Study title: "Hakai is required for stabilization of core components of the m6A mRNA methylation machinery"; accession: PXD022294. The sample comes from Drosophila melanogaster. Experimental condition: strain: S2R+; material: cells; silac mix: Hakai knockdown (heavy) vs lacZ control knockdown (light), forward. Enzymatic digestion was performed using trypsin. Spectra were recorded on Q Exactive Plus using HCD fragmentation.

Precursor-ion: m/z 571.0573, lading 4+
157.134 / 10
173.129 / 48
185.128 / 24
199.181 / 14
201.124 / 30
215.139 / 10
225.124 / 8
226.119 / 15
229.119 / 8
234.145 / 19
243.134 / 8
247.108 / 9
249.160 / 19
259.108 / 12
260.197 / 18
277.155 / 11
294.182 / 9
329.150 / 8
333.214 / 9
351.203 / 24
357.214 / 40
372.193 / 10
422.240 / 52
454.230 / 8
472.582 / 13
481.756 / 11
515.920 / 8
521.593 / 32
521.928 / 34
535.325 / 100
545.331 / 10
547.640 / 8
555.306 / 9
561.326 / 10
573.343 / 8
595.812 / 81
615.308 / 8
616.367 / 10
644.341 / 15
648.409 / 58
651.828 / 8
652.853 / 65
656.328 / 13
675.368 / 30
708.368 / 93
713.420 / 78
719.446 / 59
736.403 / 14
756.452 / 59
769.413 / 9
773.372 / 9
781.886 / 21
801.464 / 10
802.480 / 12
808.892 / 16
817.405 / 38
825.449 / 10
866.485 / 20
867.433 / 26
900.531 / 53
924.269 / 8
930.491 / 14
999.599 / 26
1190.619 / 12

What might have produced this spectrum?
LSGDKNPLHIDPQM(ox)ALLAGFK, probability 0.99

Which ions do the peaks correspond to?
157.134: internal-AL-CO, 173.129: a2, 185.128: internal-AL, 201.124: b2, 226.119: internal-PQ, 229.119: internal-ID, 277.155: y2-NH3, 294.182: y2, 351.203: y3, 422.240: y4, 454.230: internal-IDPQ, 472.582: b13^3, 481.756: b9^2, 521.593: b14^3, 521.928: b14^3 isotope, 535.325: y5, 595.812: b11^2, 615.308: b6, 644.341: b12^2, 648.409: y6, 708.368: b13^2, 719.446: y7, 773.372: b14-NH3^2, 781.886: b14^2, 802.480: y8-CH4SO, 808.892: b15-NH3^2, 817.405: b15^2, 825.449: b8, 866.485: y8, 930.491: b17^2, 1190.619: b11

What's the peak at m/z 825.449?
The peak at m/z 825.449 is b8: the first 8 residues (LSGDKNPL), charge 1+.

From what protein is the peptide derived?
Peroxisomal multifunctional enzyme type 2 (Mfe2, Q9VXJ0), residues 493 to 513.

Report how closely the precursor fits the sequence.
The deviation from the calculated m/z of 571.0557 is +2.8 ppm.

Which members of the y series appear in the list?
y2, y3, y4, y5, y6, y7 and y8.